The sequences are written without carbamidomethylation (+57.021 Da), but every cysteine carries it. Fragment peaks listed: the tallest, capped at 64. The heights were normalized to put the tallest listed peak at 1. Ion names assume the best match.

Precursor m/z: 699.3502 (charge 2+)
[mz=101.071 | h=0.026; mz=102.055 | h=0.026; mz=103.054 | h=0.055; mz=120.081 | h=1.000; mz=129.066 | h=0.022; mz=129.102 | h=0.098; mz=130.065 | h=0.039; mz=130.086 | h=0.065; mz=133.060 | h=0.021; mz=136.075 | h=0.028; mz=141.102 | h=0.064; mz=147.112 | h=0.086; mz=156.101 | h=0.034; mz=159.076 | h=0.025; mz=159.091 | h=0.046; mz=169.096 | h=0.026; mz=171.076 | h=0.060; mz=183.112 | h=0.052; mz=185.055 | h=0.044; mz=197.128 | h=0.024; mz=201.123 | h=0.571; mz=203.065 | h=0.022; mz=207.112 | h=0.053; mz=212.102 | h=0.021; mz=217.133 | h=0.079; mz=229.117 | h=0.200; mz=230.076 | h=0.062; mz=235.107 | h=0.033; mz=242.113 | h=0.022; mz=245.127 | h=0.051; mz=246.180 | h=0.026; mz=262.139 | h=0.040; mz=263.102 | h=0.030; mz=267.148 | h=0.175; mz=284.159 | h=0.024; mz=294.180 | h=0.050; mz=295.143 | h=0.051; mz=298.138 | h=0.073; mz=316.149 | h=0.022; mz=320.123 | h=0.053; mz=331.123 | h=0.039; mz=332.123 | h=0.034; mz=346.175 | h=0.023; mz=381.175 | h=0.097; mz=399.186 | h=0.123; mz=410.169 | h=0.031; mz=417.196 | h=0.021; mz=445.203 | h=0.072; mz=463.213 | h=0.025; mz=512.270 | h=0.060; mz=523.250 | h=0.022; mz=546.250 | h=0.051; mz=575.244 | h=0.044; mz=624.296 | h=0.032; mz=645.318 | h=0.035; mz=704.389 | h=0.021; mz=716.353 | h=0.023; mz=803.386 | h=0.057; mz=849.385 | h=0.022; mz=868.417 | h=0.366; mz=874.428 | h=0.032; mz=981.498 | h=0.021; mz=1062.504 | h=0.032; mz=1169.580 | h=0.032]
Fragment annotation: imm F 120.081 | y1-H2O 129.102 | y1-NH3 130.086 | y1 147.112 | a2 201.123 | int(PF-CO) 217.133 | b2 229.117 | int(ND) 230.076 | int(DF-CO) 235.107 | int(PF) 245.127 | int(DF) 263.102 | y2 294.180 | b3-H2O 298.138 | b3 316.149 | int(TND) 331.123 | int(PFT) 346.175 | b4-H2O 399.186 | b4 417.196 | b5-H2O 512.270 | y4 523.250 | int(PFTND) 575.244 | y5 624.296 | y7 868.417 | y8 981.498 | y10 1169.580
Proposed peptides:
#1 DISTIPFTNDFK, probability 0.99
PTMs: none; Precursor mass error: -1.1 ppm; Share of listed intensity explained: 67%; Backbone bonds with an ion: 8 of 11; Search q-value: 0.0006; Protein match: Uncharacterized protein (Bma-dig-1, A0A4E9F4E4); Precursor neutral mass: 1396.686 Da; Order not shown by the fragments: D1-I2, P6-F7, N9-D10

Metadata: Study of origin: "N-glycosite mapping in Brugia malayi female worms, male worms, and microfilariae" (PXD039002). The sample under study is from Brugia malayi. Recorded for this sample: material: microfilariae; time: microfilariae; treatment: PNGase F deglycosylation in 18O water; extract: total tryptic peptides (no enrichment). Digestion was done with trypsin. The peptide ions were fragmented by HCD; the mass spectrometer was Q Exactive.